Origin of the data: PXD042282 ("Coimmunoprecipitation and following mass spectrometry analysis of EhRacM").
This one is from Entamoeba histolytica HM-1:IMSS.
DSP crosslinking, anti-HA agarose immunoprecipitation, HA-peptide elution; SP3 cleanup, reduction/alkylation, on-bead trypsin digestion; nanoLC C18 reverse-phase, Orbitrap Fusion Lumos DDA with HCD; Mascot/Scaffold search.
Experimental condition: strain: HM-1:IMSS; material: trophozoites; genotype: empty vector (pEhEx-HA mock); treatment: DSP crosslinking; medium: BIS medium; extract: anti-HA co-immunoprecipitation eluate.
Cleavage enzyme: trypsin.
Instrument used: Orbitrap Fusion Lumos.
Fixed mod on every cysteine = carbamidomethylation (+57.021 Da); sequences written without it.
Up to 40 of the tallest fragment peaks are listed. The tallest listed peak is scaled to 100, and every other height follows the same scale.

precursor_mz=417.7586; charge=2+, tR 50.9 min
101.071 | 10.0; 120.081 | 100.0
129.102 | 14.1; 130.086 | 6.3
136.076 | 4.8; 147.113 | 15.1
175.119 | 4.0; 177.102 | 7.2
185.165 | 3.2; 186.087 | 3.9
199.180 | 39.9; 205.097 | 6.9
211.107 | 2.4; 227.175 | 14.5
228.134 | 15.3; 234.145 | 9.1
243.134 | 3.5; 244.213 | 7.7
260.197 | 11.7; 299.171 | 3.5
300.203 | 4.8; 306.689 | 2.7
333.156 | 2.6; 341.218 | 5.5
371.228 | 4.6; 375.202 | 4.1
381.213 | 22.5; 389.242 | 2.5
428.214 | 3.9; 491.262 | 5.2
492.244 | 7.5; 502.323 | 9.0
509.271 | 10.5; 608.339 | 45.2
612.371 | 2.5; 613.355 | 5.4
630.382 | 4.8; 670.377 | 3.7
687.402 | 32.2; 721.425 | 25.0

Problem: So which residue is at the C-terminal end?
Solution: The residue is lysine (K).

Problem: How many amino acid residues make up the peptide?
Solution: Residue count: 7.

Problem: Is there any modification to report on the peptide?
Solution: No modifications to list.

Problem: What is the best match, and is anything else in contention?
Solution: ILVQFSK, probability 99%

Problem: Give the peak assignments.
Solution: immonium F = 120.081, y5 = 608.339, a2 = 199.180, y6 = 721.425, y3 = 381.213, internal VQ = 228.134, y1 = 147.113, b2 = 227.175, y1-H2O = 129.102, y4 = 509.271, immonium Q = 101.071, y2 = 234.145, y4-NH3 = 492.244, y1-NH3 = 130.086, internal LVQ = 341.218, y4-H2O = 491.262, internal VQF = 375.202
Probably co-isolated: FGQLELK (2+, m/z 417.74): b2 = 205.097, y2 = 260.197, b3 = 333.156, y3 = 389.242, y4 = 502.323, y5 = 630.382, y6 = 687.402